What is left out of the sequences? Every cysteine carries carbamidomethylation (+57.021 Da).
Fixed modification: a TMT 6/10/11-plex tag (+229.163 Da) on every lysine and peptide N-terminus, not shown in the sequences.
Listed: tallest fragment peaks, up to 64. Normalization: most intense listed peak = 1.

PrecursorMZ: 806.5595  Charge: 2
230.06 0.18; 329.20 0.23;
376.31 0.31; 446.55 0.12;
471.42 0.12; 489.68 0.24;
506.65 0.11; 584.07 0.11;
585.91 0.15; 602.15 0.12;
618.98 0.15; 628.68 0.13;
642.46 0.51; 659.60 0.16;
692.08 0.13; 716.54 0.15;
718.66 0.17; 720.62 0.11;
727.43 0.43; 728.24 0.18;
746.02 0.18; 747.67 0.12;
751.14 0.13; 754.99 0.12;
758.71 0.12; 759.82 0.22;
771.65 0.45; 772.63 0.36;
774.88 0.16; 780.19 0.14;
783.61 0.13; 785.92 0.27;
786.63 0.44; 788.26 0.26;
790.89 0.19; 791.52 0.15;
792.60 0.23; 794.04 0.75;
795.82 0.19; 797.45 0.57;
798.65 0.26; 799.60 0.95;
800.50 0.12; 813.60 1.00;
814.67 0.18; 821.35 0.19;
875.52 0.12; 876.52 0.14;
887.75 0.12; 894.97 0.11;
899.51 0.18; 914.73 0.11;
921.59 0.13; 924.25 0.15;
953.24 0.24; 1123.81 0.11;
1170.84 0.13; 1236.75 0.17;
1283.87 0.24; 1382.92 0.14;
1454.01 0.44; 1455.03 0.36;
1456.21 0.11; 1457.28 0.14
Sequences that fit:
1. VLKPGGLLK (99%)
Calculated monoisotopic mass: 1611.1056 Da
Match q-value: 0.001
From protein: Ribosomal RNA-processing protein 8 (RRP8, O43159)
Taxon: Homo sapiens
Identified fragments:
376.31 y1
659.60 y4
716.54 y5
813.60 y6
1170.84 y7
585.91 y7^2
1283.87 y8
642.46 y8^2
329.20 b1
799.60 b3
1123.81 b7
1236.75 b8
618.98 b8^2
471.42 y2-H2O
771.65 a3
797.45 precursor-H2O^2
800.50 b3 M+1
814.67 y6 M+1

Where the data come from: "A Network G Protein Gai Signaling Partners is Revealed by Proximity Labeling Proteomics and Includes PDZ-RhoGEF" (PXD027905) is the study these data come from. Sampled organism(s): Homo sapiens. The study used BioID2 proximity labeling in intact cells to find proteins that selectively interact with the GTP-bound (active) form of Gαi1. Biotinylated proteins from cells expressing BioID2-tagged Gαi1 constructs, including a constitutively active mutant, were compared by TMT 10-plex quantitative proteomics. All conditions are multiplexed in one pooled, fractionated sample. The digest was prepared with trypsin. The fragmentation method was CID, and the measurements were made on Orbitrap Fusion. Low-resolution MS/MS; allow 0.5 m/z on fragment masses.